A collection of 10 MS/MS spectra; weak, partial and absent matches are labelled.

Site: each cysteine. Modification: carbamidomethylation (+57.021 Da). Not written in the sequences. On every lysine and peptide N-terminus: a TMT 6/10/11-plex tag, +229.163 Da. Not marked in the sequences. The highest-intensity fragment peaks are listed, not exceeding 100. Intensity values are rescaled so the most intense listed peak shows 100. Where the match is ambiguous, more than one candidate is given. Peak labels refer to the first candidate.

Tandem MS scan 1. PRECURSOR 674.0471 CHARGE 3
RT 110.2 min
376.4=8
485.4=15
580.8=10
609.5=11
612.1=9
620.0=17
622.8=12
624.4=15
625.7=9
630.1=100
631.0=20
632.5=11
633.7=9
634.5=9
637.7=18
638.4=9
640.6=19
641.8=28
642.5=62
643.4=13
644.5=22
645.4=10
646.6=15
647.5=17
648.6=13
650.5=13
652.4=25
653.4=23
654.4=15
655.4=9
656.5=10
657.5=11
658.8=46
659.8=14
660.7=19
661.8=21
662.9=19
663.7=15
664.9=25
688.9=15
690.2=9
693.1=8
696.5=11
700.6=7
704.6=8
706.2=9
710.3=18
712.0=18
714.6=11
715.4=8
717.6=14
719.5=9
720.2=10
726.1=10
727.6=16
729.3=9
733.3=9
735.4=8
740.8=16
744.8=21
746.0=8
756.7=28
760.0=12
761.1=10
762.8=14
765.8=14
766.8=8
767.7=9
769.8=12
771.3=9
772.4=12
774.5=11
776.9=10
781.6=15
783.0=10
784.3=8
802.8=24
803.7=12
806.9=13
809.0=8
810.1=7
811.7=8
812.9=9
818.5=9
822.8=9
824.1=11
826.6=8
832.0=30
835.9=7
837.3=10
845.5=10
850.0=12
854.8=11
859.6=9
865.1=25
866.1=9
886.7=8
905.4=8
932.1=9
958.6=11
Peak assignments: none
Ranked matches: no confident match

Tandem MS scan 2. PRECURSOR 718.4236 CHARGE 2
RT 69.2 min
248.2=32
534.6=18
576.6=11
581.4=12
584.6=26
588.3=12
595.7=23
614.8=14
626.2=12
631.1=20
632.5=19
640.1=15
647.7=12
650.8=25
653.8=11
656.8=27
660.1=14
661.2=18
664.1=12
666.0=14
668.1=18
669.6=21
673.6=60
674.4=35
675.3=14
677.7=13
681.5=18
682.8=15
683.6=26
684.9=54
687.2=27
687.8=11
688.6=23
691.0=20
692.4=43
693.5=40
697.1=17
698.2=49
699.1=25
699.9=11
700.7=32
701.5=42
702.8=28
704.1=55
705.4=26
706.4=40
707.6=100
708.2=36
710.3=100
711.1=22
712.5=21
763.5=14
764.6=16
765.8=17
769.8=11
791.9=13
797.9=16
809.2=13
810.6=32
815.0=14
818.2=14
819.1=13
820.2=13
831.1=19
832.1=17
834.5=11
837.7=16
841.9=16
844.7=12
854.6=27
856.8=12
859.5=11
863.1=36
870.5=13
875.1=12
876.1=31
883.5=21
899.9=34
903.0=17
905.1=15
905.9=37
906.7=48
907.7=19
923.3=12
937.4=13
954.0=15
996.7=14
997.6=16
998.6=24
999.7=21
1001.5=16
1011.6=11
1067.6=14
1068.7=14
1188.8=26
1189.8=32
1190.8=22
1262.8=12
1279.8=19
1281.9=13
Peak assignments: none
Ranked matches: unidentified

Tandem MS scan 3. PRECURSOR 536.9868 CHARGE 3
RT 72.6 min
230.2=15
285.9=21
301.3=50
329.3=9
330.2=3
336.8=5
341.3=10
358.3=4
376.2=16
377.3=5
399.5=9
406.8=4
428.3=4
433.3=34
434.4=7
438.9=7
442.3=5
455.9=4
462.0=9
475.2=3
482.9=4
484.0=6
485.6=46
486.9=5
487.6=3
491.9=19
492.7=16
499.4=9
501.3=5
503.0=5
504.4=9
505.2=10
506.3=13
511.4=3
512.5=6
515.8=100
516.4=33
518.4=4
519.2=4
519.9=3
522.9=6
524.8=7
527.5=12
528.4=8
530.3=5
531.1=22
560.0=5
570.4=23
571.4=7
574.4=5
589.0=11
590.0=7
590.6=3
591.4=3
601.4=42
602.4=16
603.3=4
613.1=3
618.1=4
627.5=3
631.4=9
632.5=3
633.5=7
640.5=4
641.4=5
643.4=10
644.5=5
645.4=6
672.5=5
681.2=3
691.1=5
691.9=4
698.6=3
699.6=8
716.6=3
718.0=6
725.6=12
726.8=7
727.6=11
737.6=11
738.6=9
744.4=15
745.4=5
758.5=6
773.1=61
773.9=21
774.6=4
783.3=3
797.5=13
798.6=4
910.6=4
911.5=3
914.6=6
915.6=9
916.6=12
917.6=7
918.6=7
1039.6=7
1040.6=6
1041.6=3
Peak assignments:
- 376.2: y1+ +K
- 433.3: y2+ +G
- 570.4: y3+ +H
- 285.9: y3++
- 329.3: b1+ +V
- 428.3: b2+ +V
- 499.4: b3+ +A
- 643.4: b5+ +SG
- 797.5: b7+ +PG
- 399.5: b7++
- 910.6: b8+ +L
- 1039.6: b9+ +E
- 589.0: b10++ +H
- 301.3: a1+
- 531.1: prec-H2O+++
- 377.3: y1+ M+1
- 434.4: y2+ M+1
- 571.4: y3+ M+1
- 644.5: b5+ M+1
- 798.6: b7+ M+1
Ranked matches:
* VVASGPGLEHGK, probability 0.95
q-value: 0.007
Source protein: Filamin-B (FLNB, O75369)
Protein positions: 1136-1147

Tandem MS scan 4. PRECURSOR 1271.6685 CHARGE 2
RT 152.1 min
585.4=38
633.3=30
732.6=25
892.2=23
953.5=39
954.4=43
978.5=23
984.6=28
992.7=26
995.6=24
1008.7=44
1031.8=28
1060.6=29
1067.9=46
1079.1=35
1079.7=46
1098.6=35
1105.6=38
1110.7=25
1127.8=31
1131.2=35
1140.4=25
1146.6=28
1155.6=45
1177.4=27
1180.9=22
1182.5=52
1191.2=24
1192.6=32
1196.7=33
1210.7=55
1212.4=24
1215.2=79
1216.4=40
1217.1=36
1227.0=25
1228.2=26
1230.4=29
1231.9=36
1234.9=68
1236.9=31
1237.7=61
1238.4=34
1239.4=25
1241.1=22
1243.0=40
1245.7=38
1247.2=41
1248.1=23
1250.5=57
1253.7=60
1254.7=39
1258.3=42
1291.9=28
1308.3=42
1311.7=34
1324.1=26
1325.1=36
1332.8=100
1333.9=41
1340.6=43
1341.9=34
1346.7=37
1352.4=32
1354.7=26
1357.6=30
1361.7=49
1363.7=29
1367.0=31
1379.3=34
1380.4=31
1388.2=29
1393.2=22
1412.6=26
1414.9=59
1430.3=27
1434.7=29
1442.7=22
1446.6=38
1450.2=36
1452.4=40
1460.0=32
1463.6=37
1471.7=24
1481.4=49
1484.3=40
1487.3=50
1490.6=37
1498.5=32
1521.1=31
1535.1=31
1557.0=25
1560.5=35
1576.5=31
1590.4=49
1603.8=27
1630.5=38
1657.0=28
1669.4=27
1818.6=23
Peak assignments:
- 1332.8: y12+
- 1463.6: y13+ +M
- 585.4: b3+ +LLE
- 732.6: b4+ +F
- 1008.7: b6+ +YL
- 1079.7: b7+ +A
- 1210.7: b8+ +M
- 1333.9: y12+ M+1
Ranked matches:
* LLEFYLAMPFATPMEAELAR, probability 0.90
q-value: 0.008
Source protein: Cancer/testis antigen 1 (CTAG1A, P78358)
Protein positions: 87-106

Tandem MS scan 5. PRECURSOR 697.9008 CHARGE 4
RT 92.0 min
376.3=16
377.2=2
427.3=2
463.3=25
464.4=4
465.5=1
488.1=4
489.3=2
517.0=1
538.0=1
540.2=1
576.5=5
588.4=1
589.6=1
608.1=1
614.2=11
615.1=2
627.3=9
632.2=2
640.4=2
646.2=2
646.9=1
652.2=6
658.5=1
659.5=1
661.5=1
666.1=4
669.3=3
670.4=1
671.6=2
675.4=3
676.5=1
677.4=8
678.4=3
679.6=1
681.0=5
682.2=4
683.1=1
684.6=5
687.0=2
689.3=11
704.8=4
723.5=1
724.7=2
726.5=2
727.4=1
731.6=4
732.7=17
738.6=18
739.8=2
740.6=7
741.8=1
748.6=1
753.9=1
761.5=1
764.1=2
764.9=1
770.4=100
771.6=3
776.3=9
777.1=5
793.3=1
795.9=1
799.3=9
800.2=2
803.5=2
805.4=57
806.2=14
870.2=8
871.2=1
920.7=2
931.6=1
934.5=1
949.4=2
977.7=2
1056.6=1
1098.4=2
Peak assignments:
- 376.3: y1+ +K
- 463.3: y2+ +S
- 576.5: y3+ +L
- 677.4: y4+ +T
- 704.8: y12++
- 684.6: b2+ +KP
- 740.6: b11++
- 377.2: y1+ M+1
- 464.4: y2+ M+1
- 678.4: y4+ M+1
Ranked matches:
* KPPPATGTATVMQTGGSATLSK, probability 0.99
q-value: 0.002
Source protein: Neuron navigator 1 (NAV1, Q8NEY1)
Protein positions: 609-630

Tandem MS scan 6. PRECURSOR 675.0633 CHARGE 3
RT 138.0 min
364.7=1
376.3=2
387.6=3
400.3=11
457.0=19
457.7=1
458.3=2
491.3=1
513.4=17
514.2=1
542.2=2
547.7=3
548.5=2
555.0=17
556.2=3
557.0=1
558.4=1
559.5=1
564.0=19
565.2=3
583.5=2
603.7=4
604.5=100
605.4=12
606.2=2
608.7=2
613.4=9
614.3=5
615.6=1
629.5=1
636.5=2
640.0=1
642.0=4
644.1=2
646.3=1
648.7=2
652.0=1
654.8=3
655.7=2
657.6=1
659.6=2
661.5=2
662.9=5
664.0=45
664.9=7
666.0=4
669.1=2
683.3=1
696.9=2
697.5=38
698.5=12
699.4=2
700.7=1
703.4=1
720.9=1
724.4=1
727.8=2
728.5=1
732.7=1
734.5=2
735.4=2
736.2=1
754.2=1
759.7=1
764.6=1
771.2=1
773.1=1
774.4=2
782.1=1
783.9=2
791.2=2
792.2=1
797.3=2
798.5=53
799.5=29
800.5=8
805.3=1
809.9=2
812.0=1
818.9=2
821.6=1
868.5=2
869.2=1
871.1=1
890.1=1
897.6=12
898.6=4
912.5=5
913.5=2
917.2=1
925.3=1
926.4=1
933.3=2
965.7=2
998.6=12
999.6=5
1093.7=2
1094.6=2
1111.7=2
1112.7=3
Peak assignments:
- 697.5: y7+
- 798.5: y8+ +T
- 897.6: y9+ +V
- 998.6: y10+ +T
- 1111.7: y11+ +L
- 912.5: b8+
- 457.0: b8++
- 513.4: b9++ +L
- 564.0: b10++ +T
- 664.0: b12++ +VT
- 868.5: b17++
- 583.5: y6-NH3+
- 555.0: b10-H2O++
- 604.5: b11-H2O++
- 613.4: b5+ or b11++
- 698.5: y7+ M+1
- 898.6: y9+ M+1
- 913.5: b8+ M+1
- 999.6: y10+ M+1
Ranked matches:
* GSPAADAILTVTPAAAVLR, probability 0.99
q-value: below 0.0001
Source protein: Protein ELFN1 (ELFN1, P0C7U0)
Protein positions: 673-691

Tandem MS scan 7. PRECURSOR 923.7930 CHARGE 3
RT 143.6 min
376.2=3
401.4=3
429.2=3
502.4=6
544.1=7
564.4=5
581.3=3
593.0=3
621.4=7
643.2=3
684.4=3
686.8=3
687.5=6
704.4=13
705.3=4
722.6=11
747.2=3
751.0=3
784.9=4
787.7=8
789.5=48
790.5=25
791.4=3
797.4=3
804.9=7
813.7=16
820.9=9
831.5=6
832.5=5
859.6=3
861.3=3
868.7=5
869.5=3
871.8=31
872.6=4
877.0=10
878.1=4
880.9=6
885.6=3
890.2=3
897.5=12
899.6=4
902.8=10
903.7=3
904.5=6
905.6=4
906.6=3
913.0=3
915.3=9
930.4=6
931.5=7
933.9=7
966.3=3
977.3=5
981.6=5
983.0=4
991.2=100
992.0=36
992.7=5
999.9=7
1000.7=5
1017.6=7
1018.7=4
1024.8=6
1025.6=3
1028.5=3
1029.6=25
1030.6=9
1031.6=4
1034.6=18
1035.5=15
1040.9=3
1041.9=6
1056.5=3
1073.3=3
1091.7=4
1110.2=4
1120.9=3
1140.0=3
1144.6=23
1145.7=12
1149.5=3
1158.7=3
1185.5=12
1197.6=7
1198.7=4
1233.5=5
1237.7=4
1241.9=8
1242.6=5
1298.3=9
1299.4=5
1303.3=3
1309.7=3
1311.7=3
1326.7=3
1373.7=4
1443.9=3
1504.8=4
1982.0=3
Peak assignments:
- 401.4: y3+ +ILR
- 564.4: y4+ +Y
- 789.5: y6+ +PQ
- 1034.6: y8+ +NM
- 1197.6: y9+ +Y
- 1326.7: y10+ +E
- 813.7: y13++ +PMA
- 684.4: b3+ +YQY
- 831.5: b4+ +F
- 1029.6: b6+ +VV
- 1144.6: b7+ +D
- 722.6: b10++ +PMA
- 991.2: b14++
- 1185.5: b17++ +PQY
- 1241.9: b18++ +I
- 1298.3: b19++ +L
- 1017.6: y8-NH3+
- 790.5: y6+ M+1
- 1018.7: y8-NH3+ M+1
- 1030.6: b6+ M+1
- 1035.5: y8+ M+1
- 1145.7: b7+ M+1
- 1198.7: y9+ M+1
Ranked matches:
* YQYFVVDPMAEYNMPQYILR, probability 0.99
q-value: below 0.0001

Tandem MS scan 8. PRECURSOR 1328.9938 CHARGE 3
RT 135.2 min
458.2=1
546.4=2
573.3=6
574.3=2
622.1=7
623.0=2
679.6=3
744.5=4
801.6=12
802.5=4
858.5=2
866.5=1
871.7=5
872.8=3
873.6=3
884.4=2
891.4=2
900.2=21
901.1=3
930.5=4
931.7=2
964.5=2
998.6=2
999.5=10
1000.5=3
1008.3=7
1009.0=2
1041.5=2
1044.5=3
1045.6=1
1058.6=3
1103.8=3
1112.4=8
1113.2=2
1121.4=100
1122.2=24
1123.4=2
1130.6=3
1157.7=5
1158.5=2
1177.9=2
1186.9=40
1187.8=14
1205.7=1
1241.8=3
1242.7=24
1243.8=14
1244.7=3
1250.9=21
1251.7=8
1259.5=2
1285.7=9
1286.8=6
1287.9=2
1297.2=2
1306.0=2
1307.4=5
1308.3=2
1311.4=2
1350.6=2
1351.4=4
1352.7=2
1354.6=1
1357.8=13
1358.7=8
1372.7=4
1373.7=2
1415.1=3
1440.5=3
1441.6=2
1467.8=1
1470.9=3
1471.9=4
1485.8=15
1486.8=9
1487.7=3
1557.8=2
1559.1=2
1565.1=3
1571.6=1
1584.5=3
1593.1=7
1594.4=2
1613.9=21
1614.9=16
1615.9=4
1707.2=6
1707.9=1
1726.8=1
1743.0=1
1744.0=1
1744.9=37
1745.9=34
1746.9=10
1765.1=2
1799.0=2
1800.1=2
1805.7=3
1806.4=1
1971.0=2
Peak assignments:
- 744.5: y5+
- 801.6: y6+ +G
- 930.5: y7+ +E
- 1058.6: y8+ +Q
- 1242.7: y10+ +PS
- 622.1: y10++
- 1357.8: y11+ +D
- 679.6: y11++
- 1470.9: y12+ +L
- 871.7: y15++ +PSS
- 1799.0: y16+ +G
- 900.2: y16++
- 964.5: y17++ +E
- 1008.3: y18++ +S
- 1121.4: y20++ +PE
- 1186.9: y21++ +M
- 1250.9: y22++ +Q
- 1307.4: y23++ +L
- 1415.1: y25++ +QS
- 1707.2: y31++
- 573.3: b3+ +EVD
- 858.5: b6+ +PST
- 1044.5: b8+ +GE
- 1157.7: b9+ +L
- 1285.7: b10+ +Q
- 1372.7: b11+ +S
- 1485.8: b12+ +L
- 1613.9: b13+ +Q
- 1744.9: b14+ +M
- 1971.0: b16+ +PE
- 1241.8: y22-H2O++
- 999.5: y18-NH3++ or y18-H2O++
- 574.3: b3+ M+1
- 802.5: y6+ M+1
- 931.7: y7+ M+1
- 1045.6: b8+ M+1
- 1158.5: b9+ M+1
- 1243.8: y10+ M+1
- 1286.8: b10+ M+1
- 1358.7: y11+ M+1
- 1373.7: b11+ M+1
- 1486.8: b12+ M+1
- 1745.9: b14+ M+1
- 1800.1: y16+ M+1
Ranked matches:
* EVDPSTGELQSLQMPESEGPSSLDPSQEGPTGLK, probability 0.99
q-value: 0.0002
Source protein: Sequestosome-1 (SQSTM1, Q13501)
Protein positions: 345-378

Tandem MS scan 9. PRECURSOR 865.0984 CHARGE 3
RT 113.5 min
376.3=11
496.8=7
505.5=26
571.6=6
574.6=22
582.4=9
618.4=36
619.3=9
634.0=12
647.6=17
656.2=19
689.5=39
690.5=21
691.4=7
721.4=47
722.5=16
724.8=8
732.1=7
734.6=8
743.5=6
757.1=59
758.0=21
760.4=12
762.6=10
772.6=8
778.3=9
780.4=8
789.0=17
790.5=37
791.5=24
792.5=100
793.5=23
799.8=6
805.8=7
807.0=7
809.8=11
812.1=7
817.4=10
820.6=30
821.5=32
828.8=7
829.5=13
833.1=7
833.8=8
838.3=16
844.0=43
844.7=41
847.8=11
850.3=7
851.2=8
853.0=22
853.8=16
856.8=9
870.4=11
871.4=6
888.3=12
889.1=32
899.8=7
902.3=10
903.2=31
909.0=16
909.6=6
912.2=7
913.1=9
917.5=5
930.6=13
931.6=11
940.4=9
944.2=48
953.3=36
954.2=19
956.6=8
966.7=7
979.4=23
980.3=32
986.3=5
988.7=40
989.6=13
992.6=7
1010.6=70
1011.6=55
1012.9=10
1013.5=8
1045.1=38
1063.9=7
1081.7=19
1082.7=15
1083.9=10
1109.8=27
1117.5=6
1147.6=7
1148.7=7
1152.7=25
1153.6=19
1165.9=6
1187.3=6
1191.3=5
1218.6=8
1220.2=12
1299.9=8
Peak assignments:
- 376.3: y1+ +K
- 505.5: y2+ +E
- 618.4: y3+ +I
- 689.5: y4+ +A
- 790.5: y5+ +T
- 1081.7: y8+ +AGY
- 1152.7: y9+ +A
- 1299.9: y10+ +M[Oxidation]
- 780.4: b4+
- 1147.6: b7+ +TEH
- 574.6: b7++
- 721.4: b9++ +FM[Oxidation]
- 757.1: b10++ +A
- 902.3: b13++ +AGY
- 953.3: b14++ +T
- 988.7: b15++ +A
- 1045.1: b16++ +I
- 1109.8: b17++ +E
- 772.6: y5-H2O+
- 944.2: b14-H2O++
- 792.5: y12++ or b11++
- 1010.6: y7+ or b6+
- 619.3: y3+ M+1
- 690.5: y4+ M+1
- 791.5: y5+ M+1
- 1082.7: y8+ M+1
- 1153.6: y9+ M+1
Ranked matches:
* MQQYTEHFM[Oxidation]AAGYTAIEK, probability 0.90
* M[Oxidation]QQYTEHFMAAGYTAIEK, probability 0.10
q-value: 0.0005
Source protein: Ephrin type-A receptor 2 (EPHA2, P29317)
Protein positions: 918-935

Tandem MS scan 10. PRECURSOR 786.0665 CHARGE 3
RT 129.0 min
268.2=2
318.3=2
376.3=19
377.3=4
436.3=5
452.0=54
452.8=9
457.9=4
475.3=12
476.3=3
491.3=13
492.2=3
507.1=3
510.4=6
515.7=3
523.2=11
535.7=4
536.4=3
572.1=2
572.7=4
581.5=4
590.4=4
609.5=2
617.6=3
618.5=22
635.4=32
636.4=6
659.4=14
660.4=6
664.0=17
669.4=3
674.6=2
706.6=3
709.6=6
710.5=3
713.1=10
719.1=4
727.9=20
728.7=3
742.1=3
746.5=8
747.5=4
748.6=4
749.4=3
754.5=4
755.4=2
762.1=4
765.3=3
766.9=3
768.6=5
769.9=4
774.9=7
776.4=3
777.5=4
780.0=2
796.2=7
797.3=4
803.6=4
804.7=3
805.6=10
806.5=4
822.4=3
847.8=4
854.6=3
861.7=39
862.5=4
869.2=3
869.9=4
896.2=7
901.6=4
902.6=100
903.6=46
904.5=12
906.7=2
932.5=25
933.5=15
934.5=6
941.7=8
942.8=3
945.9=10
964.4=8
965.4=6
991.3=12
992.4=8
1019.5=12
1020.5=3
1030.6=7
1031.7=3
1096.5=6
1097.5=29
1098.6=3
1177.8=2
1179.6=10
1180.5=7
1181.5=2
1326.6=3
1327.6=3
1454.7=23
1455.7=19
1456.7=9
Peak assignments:
- 376.3: y1+ +K
- 475.3: y2+ +V
- 635.4: y3+ +C
- 748.6: y4+ +L
- 805.6: y5+ +G
- 902.6: y6+ +P
- 452.0: y6++
- 1030.6: y7+ +Q
- 1177.8: y8+ +F
- 669.4: y9++ +C
- 713.1: y10++ +S
- 491.3: b3+ +SSS
- 659.4: b5+ +PA
- 746.5: b6+ +S
- 932.5: b7+ +W
- 1019.5: b8+ +S
- 1179.6: b9+ +C
- 1326.6: b10+ +F
- 664.0: b10++
- 1454.7: b11+ +Q
- 727.9: b11++
- 776.4: b12++ +P
- 861.7: b14++ +GL
- 991.3: b16++ +CV
- 618.5: y3-NH3+
- 377.3: y1+ M+1
- 476.3: y2+ M+1
- 492.2: b3+ M+1
- 636.4: y3+ M+1
- 660.4: b5+ M+1
- 747.5: b6+ M+1
- 806.5: y5+ M+1
- 903.6: y6+ M+1
- 1031.7: y7+ M+1
- 1180.5: b9+ M+1
- 1327.6: b10+ M+1
- 1455.7: b11+ M+1
Ranked matches:
* SSSPASWSCFQPGLCVK, probability 0.99
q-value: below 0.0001
Source protein: Protocadherin gamma-B4 (PCDHGB4, Q9UN71)
Protein positions: 716-732

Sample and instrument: Derived from Homo sapiens. The digestion used trypsin. Setup: Orbitrap Fusion, CID. The fragment scans are low resolution (about ±0.5 m/z).